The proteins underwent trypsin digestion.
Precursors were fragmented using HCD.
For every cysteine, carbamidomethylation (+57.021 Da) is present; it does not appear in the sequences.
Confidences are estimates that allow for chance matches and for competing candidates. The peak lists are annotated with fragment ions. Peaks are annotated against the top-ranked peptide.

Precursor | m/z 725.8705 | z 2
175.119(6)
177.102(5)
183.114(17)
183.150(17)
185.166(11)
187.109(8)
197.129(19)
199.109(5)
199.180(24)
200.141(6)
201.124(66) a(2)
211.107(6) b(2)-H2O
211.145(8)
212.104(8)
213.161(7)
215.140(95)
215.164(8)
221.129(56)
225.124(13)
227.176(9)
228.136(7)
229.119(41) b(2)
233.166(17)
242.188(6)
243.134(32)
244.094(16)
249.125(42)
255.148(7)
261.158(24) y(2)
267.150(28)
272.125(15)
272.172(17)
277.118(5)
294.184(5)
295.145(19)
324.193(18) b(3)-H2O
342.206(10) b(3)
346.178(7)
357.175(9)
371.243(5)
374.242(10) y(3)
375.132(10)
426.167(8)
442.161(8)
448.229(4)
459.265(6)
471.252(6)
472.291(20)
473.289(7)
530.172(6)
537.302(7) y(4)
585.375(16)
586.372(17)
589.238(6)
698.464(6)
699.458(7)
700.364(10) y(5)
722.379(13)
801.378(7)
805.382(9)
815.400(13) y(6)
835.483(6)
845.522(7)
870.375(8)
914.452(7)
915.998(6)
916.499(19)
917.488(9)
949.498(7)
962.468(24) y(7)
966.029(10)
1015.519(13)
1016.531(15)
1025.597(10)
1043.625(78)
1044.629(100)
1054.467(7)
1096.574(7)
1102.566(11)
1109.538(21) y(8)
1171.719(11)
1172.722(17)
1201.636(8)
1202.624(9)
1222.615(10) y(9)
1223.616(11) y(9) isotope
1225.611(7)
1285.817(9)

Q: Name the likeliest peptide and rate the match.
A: EVLFFDYYLNK
Probability correct: 99%
Apparently also in the isolation window: ELVGDMNELKPTFLITVPR [z=3] - y(1) 175.119, b(2) 243.134, y(2) 272.172, y(3) 371.243, y(4) 472.291, y(5) 585.375, y(6) 698.464, y(9) 1043.625, y(10) 1171.719